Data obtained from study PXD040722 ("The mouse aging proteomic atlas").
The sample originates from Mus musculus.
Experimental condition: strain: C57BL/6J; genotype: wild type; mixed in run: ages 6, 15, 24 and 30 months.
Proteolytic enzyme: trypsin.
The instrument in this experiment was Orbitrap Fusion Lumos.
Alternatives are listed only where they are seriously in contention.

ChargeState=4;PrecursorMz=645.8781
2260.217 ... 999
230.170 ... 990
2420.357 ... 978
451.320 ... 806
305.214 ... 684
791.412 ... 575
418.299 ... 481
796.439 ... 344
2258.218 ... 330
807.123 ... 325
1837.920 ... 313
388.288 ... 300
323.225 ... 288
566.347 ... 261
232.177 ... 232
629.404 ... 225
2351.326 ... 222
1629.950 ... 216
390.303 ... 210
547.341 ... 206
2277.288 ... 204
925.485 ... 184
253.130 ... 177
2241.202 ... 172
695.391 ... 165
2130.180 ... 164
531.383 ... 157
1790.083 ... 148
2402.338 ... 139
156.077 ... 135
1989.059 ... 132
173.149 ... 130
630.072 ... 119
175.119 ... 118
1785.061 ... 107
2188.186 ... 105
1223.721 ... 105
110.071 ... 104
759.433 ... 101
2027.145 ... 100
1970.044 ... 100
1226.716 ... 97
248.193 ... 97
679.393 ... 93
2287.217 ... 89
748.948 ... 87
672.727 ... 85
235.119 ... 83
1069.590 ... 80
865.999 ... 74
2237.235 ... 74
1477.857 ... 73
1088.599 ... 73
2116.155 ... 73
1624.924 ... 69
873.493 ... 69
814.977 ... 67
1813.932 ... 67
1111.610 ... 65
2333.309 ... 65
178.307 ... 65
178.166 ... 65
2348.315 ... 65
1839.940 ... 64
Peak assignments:
mz,ion
451.320,y1+
566.347,y2+
695.391,y3+
796.439,y4+
925.485,y5+
679.393,y6++
1790.083,y7+
418.299,b1+
547.341,b2+
791.412,b4+
1223.721,b5+
1785.061,b7+
2130.180,b10+
390.303,a1+
305.214,cleaved tag
ID: [+304.2071]-IEEDK[+304.2071]K[+304.2071]ETEDK[+304.2071] [firm, 99%]
PTMs: a TMTpro tag on the N-terminus, a TMTpro tag on K5, a TMTpro tag on K6 and a TMTpro tag on K11 | Formula: C88[13C]28H194N18[15N]8O37 | Theoretical neutral mass: 2579.4800 Da | Error: +1.3 ppm | Bonds covered: 9 of 10 | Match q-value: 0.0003 | From protein: Histone deacetylase 2 (Hdac2, P70288) | Precursor neutral mass: 2579.483 Da | Stretches of unproven order: E3-D4